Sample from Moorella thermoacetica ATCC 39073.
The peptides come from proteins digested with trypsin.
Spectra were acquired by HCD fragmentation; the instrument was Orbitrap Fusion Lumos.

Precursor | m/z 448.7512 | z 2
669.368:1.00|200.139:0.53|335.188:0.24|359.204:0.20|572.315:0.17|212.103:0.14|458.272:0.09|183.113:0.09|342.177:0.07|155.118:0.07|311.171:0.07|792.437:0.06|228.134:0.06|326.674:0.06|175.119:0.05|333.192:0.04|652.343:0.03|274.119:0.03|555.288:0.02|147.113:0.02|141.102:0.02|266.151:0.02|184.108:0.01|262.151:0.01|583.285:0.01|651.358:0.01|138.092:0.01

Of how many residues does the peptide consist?
8 residues in total.

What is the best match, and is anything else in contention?
- NLPNVPSR (99%)

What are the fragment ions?
175.12 -> y1, 184.11 -> int(PN-CO), 200.14 -> a2, 212.10 -> int(PN), 228.13 -> b2, 262.15 -> y2, 311.17 -> int(PNV), 326.67 -> y6-NH3++, 335.19 -> y6++, 342.18 -> y3-NH3, 359.20 -> y3, 458.27 -> y4, 555.29 -> y5-NH3, 572.32 -> y5, 651.36 -> y6-H2O, 652.34 -> y6-NH3, 669.37 -> y6

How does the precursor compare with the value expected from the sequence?
m/z calculated: 448.7511. Resulting error: +0.3 ppm.